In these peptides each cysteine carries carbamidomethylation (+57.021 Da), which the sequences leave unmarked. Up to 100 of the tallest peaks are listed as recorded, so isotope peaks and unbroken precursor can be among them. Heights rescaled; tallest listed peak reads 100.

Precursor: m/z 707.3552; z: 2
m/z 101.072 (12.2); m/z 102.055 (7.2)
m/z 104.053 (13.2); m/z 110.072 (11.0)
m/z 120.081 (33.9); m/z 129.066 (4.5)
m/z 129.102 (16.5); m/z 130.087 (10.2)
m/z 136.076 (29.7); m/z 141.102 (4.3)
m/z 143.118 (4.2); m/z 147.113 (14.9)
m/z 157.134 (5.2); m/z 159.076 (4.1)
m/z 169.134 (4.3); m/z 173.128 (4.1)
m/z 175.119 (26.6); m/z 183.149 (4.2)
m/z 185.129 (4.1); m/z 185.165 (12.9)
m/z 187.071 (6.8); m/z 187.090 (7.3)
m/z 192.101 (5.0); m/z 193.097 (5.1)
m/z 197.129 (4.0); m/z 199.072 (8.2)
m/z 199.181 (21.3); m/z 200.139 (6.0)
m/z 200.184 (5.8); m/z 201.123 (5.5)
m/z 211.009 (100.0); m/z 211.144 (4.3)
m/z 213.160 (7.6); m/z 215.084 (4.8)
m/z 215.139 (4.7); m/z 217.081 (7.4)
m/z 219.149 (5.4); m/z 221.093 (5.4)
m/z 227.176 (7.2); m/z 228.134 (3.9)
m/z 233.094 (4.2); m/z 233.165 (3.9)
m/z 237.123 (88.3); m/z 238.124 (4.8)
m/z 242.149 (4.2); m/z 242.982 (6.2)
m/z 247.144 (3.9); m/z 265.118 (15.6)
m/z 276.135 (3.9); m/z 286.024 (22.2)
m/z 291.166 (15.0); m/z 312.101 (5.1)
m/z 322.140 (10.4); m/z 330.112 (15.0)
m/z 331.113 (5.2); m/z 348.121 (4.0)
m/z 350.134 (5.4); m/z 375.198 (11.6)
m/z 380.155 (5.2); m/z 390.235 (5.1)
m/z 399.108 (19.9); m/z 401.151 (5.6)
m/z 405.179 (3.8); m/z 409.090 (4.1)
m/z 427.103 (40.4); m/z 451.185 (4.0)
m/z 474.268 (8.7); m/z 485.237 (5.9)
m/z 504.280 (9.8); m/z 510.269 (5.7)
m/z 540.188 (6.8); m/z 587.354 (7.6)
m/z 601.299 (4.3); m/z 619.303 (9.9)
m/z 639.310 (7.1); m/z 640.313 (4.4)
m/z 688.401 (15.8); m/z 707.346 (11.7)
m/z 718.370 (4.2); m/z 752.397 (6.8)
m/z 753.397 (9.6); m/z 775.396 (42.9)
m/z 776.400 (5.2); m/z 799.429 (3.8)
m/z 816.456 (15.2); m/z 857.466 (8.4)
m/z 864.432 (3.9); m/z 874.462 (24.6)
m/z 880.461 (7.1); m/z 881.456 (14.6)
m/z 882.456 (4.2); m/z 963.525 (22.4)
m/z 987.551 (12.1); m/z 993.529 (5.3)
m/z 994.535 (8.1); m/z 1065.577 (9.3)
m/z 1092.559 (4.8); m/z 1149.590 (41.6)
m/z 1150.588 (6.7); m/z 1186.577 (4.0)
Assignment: TYGEFQTLVAER (99%)
Chemical formula: C63H96N16O21; Calculated monoisotopic mass: 1412.6936 Da; Mass error: +1.6 ppm; Matched intensity: 34%; Organism: Caenorhabditis elegans; Measured neutral mass: 1412.696 Da; Stretches of unproven order: T1-Y2, A10-E11
Interpreted peaks: 101.072 immonium Q, 102.055 immonium E, 120.081 immonium F, 136.076 immonium Y, 175.119 y1, 237.123 a2, 238.124 a2 M+1, 265.118 b2, 322.140 b3, 350.134 internal YGE, 375.198 y3, 405.179 internal EFQ, 451.185 b4, 474.268 y4, 587.354 y5, 688.401 y6, 799.429 y7-NH3, 816.456 y7, 963.525 y8, 1092.559 y9, 1149.590 y10, 1150.588 y10 M+1

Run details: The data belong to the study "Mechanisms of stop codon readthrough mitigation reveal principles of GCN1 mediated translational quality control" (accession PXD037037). Species in the dataset: Caenorhabditis elegans and Homo sapiens. Digestion was done with trypsin. Instrument and fragmentation method: Q Exactive HF, HCD.